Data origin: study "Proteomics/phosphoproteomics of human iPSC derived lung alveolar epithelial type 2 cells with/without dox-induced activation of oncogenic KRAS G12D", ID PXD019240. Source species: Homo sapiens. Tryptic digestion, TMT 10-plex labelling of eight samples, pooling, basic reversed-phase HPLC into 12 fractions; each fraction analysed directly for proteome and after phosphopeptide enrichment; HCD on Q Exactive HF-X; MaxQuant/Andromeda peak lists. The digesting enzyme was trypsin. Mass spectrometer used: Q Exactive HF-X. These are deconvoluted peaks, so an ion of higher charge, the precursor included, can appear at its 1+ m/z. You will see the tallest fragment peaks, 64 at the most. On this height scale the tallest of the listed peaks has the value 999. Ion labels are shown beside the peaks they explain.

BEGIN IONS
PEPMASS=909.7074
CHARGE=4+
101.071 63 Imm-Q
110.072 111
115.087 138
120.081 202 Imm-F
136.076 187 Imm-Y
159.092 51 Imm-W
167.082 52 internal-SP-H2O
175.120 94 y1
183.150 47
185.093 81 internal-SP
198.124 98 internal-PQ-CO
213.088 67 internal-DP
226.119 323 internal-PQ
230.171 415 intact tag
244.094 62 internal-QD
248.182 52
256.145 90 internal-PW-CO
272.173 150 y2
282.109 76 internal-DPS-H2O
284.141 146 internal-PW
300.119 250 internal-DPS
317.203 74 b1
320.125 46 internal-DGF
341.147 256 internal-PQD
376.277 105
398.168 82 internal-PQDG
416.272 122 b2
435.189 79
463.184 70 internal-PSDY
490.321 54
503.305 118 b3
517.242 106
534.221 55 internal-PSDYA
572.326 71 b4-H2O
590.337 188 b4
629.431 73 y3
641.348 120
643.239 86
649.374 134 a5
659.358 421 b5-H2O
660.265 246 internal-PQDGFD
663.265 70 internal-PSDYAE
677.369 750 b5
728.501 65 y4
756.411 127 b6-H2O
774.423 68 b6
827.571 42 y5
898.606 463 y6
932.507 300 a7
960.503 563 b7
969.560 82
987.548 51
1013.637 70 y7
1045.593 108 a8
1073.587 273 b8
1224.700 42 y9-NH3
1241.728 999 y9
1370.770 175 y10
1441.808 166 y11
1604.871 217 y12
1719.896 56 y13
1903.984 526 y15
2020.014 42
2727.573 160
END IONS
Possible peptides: {"[TMT6plex]-SVSSSPWLPQDGFDPSDYAEPMDAVVK[TMT6plex]PR": "99%"}
Mods: a TMT 6/10/11-plex tag on the N-terminus and a TMT 6/10/11-plex tag on K27; Calculated mass: 3634.8019 Da; Mass error: -0.4 ppm; Cleavages seen: 21 of 28; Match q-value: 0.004; Source protein: Rho GTPase-activating protein 35 (ARHGAP35, Q9NRY4); Neutral mass: 3634.800 Da; Residues whose order the peaks leave open: P9-D14, P15-S16, P21-M22